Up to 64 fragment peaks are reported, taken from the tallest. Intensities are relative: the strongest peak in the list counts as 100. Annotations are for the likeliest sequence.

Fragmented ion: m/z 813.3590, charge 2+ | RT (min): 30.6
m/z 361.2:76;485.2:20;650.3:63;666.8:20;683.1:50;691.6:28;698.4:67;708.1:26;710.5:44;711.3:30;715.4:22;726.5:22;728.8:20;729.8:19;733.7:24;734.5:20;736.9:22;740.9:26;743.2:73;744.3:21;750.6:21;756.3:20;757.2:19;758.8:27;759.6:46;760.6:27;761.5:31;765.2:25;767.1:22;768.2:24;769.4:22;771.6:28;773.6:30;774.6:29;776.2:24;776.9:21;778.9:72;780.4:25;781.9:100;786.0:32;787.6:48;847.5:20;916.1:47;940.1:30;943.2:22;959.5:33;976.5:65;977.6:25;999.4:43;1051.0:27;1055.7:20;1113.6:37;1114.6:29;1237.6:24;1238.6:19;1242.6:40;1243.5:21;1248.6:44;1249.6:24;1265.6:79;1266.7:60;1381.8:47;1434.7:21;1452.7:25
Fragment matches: y2 361.2, y4 650.3, y7 999.4, y8 1113.6, y9 1242.6, b7 847.5, b8 976.5, b10 1265.6, b11^2 726.5, b11-NH3 1434.7, a4 485.2, b8 M+1 977.6, y8 M+1 1114.6, y9 M+1 1243.5, b10 M+1 1266.7
ID: NLRENGYEC(cam)EWR
ID confidence: 99%
Also possible: none found
PTMs: carbamidomethylation on C9; Chemical formula: C68H100N22O23S; Calculated monoisotopic mass: 1624.7052 Da; Precursor error: -1.1 ppm; Explained intensity: 28%; Cleavages seen: 7 of 11; Protein match: von Willebrand factor (VWF, P04275)

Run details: The sample under study is from Homo sapiens. The sample: material: blood plasma, immunodepleted of 14 abundant proteins. Digest: trypsin. Measured on LTQ Orbitrap Elite (CID). Fragment m/z values are accurate only to about 0.5.